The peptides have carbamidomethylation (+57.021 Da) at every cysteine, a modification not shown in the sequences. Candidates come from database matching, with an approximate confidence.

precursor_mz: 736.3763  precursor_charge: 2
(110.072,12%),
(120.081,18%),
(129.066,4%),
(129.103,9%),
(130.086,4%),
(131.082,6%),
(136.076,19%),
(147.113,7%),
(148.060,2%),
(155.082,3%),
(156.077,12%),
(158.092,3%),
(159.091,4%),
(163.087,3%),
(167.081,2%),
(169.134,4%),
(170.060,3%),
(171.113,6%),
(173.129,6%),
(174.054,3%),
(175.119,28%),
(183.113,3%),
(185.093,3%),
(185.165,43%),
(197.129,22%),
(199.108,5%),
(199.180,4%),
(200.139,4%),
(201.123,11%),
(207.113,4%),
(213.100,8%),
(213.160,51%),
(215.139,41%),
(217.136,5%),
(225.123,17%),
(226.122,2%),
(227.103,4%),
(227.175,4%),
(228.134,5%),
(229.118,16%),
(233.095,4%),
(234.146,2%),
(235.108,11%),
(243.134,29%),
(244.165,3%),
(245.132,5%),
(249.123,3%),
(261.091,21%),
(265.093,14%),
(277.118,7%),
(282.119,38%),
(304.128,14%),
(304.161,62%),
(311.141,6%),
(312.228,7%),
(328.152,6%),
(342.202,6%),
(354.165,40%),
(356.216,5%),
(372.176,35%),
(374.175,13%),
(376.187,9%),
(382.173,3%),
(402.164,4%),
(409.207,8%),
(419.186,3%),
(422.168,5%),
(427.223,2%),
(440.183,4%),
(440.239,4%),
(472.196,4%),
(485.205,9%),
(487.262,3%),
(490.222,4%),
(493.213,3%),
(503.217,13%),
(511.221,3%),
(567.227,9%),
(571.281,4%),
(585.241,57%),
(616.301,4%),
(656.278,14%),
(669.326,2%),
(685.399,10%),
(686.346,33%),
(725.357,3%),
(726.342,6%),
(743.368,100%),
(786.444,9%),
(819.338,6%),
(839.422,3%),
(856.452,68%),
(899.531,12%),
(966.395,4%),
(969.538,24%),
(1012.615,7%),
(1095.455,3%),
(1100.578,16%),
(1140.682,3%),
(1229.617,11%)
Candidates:
- EIEMLLGPVADER	0.99
Mods: none; Error: -0.5 ppm; Intensity explained: 53%; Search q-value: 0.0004; Measured neutral mass: 1470.738 Da; Order taken from the database: E1-I2, P8-V9
Interpreted peaks:
y_1 175.12
y_2 304.16
y_3 419.19
y_4 490.22
y_6 686.35
y_7 743.37
y_8 856.45
y_9 969.54
y_10 1100.58
y_11 1229.62
b_2 243.13
b_3 372.18
b_4 503.22
b_5 616.30
y_1-NH3 158.09
y_3-NH3 402.16
y_5-H2O 571.28
y_6-NH3 669.33
y_7-H2O 725.36
y_7-NH3 726.34
y_8-NH3 839.42
b_2-H2O 225.12
b_3-H2O 354.17
b_4-H2O 485.21
a_2 215.14
internal-GP 155.08
internal-PV-CO 169.13
internal-LG 171.11
internal-PV 197.13
internal-LL-CO 199.18
internal-ML-CO 217.14
internal-LL 227.18
internal-EM-CO 233.10
internal-ML 245.13
internal-EM 261.09
internal-IEM 374.18

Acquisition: Species listed for the study: Spodoptera frugiperda and Trichoplusia ni. Cell pellets lysed by sonication in RapiGest, reduced/alkylated, TCA precipitated, LysC/trypsin digested, HLB desalted, offline high-pH RP fractionation into 10 pooled fractions; nanoLC-MS/MS DDA HCD on Orbitrap Fusion Lumos. Digestion protease: trypsin. The software merged each recognised isotope cluster into one peak at charge 1.